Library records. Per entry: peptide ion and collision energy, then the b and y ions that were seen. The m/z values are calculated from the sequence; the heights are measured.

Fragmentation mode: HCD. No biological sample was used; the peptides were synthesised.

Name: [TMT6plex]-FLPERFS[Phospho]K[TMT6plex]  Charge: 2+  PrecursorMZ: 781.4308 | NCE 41
376.276	30	y1
377.239	100	b1
436.763	14	b5(2+)
490.323	73	b2
716.418	13	b4
872.519	10	b5
1019.588	4	b6

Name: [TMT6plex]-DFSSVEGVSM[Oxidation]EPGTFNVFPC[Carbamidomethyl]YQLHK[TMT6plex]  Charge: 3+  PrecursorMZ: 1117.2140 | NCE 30
257.171	2	y2(2+)
345.197	16	b1
376.276	45	y1
377.742	1	y4(2+)
459.274	5	y5(2+)
492.266	4	b2
513.335	44	y2
539.289	4	y6(2+)
579.298	8	b3
587.816	63	y7(2+)
626.419	18	y3
661.350	36	y8(2+)
666.330	13	b4
710.884	3	y9(2+)
754.477	12	y4
765.398	24	b5
767.906	3	y10(2+)
841.440	3	y11(2+)
891.964	1	y12(2+)
894.441	33	b6
917.541	8	y5
951.462	29	b7
969.001	22	y14(2+)
1033.522	2	y15(2+)
1050.531	58	b8
1077.571	7	y6
1137.562	18	b9
1174.624	100	y7
1284.598	8	b10
1321.693	37	y8
1413.641	34	b11
1420.761	6	y9
1534.804	6	y10
1681.872	2	y11
1936.994	3	y14

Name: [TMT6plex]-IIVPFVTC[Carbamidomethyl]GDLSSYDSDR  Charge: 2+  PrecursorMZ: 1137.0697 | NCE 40
175.119	34	y1
290.146	2	y2
343.254	100	b1
377.178	42	y3
456.338	94	b2
492.205	4	y4
555.407	39	b3
652.460	1	b4
655.268	3	y5
742.300	4	y6
799.528	6	b5
811.344	1	y14(2+)
829.332	5	y7
898.596	3	b6
942.416	34	y8
999.644	1	b7
1057.443	2	y9
1114.465	4	y10
1274.495	4	y11
1331.723	1	b10
1375.543	6	y12
1474.611	3	y13
1621.680	2	y14
1718.733	20	y15
1817.801	4	y16
1930.885	3	y17

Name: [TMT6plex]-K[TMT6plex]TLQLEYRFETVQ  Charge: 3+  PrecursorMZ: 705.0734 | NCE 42
147.076	83	y1
246.145	13	y2
294.218	27	b1(2+)
344.742	51	b2(2+)
401.284	48	b3(2+)
465.313	98	b4(2+)
521.855	40	b5(2+)
586.376	100	b6(2+)
587.428	22	b1
667.908	29	b7(2+)
688.476	7	b2
745.958	5	b8(2+)
779.405	6	y6
801.560	7	b3
819.493	3	b9(2+)
884.014	12	b10(2+)
929.618	11	b4
934.538	6	b11(2+)
942.468	28	y7
1042.703	5	b5
1071.510	8	y8
1171.745	9	b6
1184.595	13	y9
1312.653	9	y10
1425.737	5	y11
1526.785	4	y12

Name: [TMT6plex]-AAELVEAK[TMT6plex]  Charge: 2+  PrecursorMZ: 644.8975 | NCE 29
301.207	69	b1
372.244	29	b2
376.276	35	y1
447.313	93	y2
501.287	74	b3
576.355	96	y3
614.371	85	b4
675.424	65	y4
713.440	70	b5
788.508	100	y5
842.482	78	b6
913.519	31	b7
917.551	37	y6
988.588	71	y7

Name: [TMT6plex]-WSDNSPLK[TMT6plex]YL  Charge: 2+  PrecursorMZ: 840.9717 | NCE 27
416.250	29	b1
503.282	7	b2
618.308	83	b3
652.423	8	y3
693.893	100	b8(2+)
732.351	8	b4
775.424	82	b9(2+)
819.383	23	b5
862.560	25	y5
949.592	9	y6
1029.520	5	b7
1063.635	46	y7
1178.662	7	y8
1265.694	17	y9

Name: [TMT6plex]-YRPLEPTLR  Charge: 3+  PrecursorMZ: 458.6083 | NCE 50
175.119	100	y1
275.171	6	b2(2+)
288.203	9	y2
323.697	5	b3(2+)
380.239	7	b4(2+)
389.251	11	y3
393.234	35	b1
444.761	8	b5(2+)
486.303	37	y4
493.287	3	b6(2+)
549.335	2	b2
615.346	5	y5
646.387	2	b3
728.430	5	y6
825.483	9	y7
888.514	2	b5